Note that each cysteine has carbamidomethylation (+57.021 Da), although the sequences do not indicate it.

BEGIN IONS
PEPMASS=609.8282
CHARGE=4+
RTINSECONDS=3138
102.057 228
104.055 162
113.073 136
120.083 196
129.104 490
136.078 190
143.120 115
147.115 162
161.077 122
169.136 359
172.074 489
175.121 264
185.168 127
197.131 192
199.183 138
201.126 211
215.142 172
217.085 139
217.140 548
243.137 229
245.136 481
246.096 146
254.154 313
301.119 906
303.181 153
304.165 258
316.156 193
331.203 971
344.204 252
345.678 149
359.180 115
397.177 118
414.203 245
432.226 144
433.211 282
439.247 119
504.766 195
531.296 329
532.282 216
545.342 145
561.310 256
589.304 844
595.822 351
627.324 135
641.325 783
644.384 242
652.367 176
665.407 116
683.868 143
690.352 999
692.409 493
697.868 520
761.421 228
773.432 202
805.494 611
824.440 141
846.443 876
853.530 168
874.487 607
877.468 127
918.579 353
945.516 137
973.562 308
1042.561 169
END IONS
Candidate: GMGIGKPHVMICIPVGVTGVEER
Conf.: confident
Elemental formula: C105H178N30O30S3
Calculated monoisotopic mass: 2435.2487 Da
Mass error: +14.3 ppm
Matched intensity: 39%
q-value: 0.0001
Protein's organism: Brochothrix thermosphacta
Observed mass: 2435.284 Da
Ion assignments: y1 = 175.121 | y2 = 304.165 | y3 = 433.211 | y4 = 532.282 | y5 = 589.304 | y6 = 690.352 | y6 2+ = 345.678 | y8 = 846.443 | y9 = 945.516 | y10 = 1042.561 | b3 = 246.096 | b4 = 359.180 | b9 2+ = 439.247 | b10 2+ = 504.766 | b11 2+ = 561.310 | b12 2+ = 641.325 | b13 2+ = 697.868 | b16 2+ = 824.440 | a2 = 161.077 | int PVG = 254.154 | int VMI = 344.204 | E immonium = 102.057 | M immonium = 104.055
Looks chimeric with: NGEIIFTIPSK (2+, m/z 609.85): y1 = 147.115 | b2 = 172.074 | b3 = 301.119 | y3 = 331.203 | b4 = 414.203 | y6 = 692.409 | y7 = 805.494 | y8 = 918.579

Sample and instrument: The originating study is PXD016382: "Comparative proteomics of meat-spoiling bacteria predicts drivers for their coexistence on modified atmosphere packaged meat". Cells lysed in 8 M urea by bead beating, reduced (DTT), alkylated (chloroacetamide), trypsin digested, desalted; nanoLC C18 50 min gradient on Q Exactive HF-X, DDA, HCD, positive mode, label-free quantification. Sample conditions: material: bacterial cells; medium: meat simulation medium; time: exponential growth phase. The enzyme used for digestion was trypsin. The instrument was Q Exactive HF-X, and the fragmentation method was HCD.